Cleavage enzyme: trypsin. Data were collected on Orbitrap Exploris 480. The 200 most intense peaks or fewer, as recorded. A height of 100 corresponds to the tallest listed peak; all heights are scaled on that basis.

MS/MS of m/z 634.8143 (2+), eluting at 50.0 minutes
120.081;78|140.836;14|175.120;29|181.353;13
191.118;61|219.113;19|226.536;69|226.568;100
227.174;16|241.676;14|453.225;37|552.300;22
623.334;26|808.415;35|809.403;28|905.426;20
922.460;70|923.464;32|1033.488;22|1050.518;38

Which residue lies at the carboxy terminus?
Arginine, symbol R.

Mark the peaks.
120.08: Imm-F
175.12: y1
191.12: a2
219.11: b2
453.23: y3
552.30: y4
623.33: y5
808.42: y7
905.43: y8-17
922.46: y8
923.46: y8 M+1
1033.49: y9-17
1050.52: y9

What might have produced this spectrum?
AFQNGQAVFMR (prob. 99%)

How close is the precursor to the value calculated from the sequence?
Calculation gives m/z 634.8139, hence an error of +0.7 ppm.